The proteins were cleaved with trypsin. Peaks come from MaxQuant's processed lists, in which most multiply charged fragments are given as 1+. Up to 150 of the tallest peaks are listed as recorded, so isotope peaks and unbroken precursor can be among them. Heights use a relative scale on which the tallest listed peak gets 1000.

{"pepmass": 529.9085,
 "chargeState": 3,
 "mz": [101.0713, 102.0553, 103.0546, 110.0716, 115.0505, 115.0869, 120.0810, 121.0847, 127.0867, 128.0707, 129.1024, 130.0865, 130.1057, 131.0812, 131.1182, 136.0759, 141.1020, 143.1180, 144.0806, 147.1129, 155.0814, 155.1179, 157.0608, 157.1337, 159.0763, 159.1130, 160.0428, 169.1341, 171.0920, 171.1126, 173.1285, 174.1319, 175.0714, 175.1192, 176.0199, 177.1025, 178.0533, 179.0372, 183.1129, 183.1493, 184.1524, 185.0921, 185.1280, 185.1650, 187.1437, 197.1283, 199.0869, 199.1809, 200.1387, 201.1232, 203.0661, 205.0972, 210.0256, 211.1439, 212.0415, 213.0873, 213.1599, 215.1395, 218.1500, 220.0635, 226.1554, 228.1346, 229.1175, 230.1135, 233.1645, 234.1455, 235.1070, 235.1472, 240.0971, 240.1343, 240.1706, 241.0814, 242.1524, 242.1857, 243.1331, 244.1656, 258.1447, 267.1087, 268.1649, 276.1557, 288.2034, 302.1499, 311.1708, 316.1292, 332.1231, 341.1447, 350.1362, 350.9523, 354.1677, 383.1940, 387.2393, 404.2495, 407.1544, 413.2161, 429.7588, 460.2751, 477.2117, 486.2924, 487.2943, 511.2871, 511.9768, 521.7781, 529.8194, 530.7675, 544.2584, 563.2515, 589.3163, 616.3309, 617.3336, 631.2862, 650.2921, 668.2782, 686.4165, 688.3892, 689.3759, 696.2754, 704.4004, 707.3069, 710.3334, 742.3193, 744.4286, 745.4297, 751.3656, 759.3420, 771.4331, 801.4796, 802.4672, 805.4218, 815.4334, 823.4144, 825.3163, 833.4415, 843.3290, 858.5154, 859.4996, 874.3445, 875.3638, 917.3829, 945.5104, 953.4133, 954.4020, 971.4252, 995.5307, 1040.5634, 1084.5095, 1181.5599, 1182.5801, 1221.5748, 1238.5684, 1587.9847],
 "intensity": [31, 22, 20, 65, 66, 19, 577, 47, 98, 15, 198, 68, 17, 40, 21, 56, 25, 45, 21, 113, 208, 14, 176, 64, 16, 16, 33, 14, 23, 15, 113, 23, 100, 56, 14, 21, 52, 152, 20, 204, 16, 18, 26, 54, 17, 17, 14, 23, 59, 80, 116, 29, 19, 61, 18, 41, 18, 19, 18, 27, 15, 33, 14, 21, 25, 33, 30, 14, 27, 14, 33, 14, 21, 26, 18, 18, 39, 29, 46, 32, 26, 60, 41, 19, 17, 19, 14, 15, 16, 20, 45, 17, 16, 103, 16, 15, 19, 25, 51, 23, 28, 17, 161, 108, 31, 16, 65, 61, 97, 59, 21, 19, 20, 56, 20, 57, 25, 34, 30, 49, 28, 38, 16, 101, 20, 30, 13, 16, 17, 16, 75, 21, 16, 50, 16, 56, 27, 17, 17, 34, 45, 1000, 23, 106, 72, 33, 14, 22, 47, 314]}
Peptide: SDFGPLPDQSMHEK, very high
Theoretical neutral mass: 1586.7035 Da
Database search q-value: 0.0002
Annotated peaks: 971.4252 y8; 120.0810 immonium F; 129.1024 y1-H2O; 203.0661 b2; 147.1129 y1; 413.2161 y3; 759.3420 y6; 175.0714 a2; 1084.5095 y9; 130.0865 y1-NH3; 110.0716 immonium H; 302.1499 internal FGP; 631.2862 y5; 696.2754 internal PDQSMH; 742.3193 y6-NH3; 121.0847 immonium F isotope; 268.1649 internal GPL; 954.4020 y8-NH3; 258.1447 y2-H2O; 953.4133 y8-H2O; 1181.5599 y10; 276.1557 y2; 544.2584 y4; 101.0713 immonium Q; 102.0553 immonium E; 477.2117 y8-H2O++; 341.1447 internal PDQ; 130.1057 y1-H2O isotope; 332.1231 b3-H2O; 407.1544 b4; 350.1362 b3